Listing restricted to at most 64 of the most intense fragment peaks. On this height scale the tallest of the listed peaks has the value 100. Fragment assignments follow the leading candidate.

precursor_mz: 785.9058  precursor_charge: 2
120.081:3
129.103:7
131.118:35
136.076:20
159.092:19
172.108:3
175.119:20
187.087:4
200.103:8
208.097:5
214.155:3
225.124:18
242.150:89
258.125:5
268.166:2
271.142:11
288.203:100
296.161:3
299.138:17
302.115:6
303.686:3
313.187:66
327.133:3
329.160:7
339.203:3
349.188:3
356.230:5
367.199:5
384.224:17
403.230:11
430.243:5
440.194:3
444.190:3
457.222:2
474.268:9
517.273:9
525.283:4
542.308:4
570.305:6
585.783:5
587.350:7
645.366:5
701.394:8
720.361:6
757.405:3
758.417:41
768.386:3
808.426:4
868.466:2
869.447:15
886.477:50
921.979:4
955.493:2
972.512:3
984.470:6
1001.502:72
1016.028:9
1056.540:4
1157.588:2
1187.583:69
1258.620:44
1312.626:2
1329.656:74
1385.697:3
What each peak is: imm W at 159.092 | internal-QA-CO at 172.108 | y1 at 175.119 | internal-QA at 200.103 | a2 at 214.155 | b2-NH3 at 225.124 | b2 at 242.150 | internal-AW at 258.125 | internal-QAA at 271.142 | y2 at 288.203 | b3-NH3 at 296.161 | internal-WD at 302.115 | b3 at 313.187 | internal-AAW at 329.160 | a4 at 356.230 | b4-NH3 at 367.199 | b4 at 384.224 | y3 at 403.230 | internal-AAWD at 444.190 | internal-QAAW at 457.222 | y4 at 474.268 | a5 at 542.308 | b5 at 570.305 | y10-NH3++ at 585.783 | y5 at 587.350 | y6 at 701.394 | y13-H2O++ at 720.361 | y7 at 758.417 | y8-H2O at 868.466 | y8-NH3 at 869.447 | y8 at 886.477 | y9 at 1001.502 | y10 at 1187.583 | y11 at 1258.620 | y12-NH3 at 1312.626 | y12 at 1329.656
Top candidate: LQAAWDQGNLADIR (very high)
Mods: none
Calculated monoisotopic mass: 1569.7900 Da
Measured neutral mass: 1569.797 Da
Order taken from the database: L1-Q2

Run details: Sample: Burkholderia sp. H5.7(2011). Sample details: strain: SRS-46; genome: SAMN08567954; material: cells; treatment: untreated (no uranium); dose: 0 µM uranium; time: 1 day; medium: 4 M medium with 0.04% yeast extract. Proteins were subjected to digestion with trypsin. Measured on Q Exactive.